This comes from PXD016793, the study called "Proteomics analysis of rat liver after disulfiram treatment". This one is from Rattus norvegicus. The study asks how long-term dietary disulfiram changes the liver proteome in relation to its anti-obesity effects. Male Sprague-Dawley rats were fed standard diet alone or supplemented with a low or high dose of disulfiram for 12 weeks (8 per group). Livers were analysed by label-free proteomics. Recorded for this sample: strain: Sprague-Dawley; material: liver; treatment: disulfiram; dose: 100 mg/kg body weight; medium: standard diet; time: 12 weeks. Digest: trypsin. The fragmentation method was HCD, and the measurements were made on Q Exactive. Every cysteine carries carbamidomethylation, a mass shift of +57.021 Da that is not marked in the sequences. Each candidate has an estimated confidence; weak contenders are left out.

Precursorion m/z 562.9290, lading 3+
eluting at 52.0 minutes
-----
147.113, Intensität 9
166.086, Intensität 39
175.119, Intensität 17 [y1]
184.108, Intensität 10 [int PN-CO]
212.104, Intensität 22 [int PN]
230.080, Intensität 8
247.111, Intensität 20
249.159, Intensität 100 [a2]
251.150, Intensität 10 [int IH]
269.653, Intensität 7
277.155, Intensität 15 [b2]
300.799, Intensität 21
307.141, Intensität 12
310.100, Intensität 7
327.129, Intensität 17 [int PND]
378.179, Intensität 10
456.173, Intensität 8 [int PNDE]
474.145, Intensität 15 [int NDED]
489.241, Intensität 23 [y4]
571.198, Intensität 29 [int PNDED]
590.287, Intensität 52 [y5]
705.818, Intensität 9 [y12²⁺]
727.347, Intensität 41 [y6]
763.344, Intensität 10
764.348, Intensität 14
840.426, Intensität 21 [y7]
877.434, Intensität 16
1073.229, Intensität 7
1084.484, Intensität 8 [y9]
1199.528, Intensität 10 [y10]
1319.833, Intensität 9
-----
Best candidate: LYPNDEDIHTANER
Assignment confidence: confident, 99%
Mods: none
Calculated monoisotopic mass: 1685.7645 Da
Mass error: +0.4 ppm
Explained intensity: 68%
Bond coverage: 8 of 13
Protein match: Argininosuccinate lyase (Asl, P20673)
Residues whose order the peaks leave open: L1-Y2, P3-N4, E6-D7, A11-E13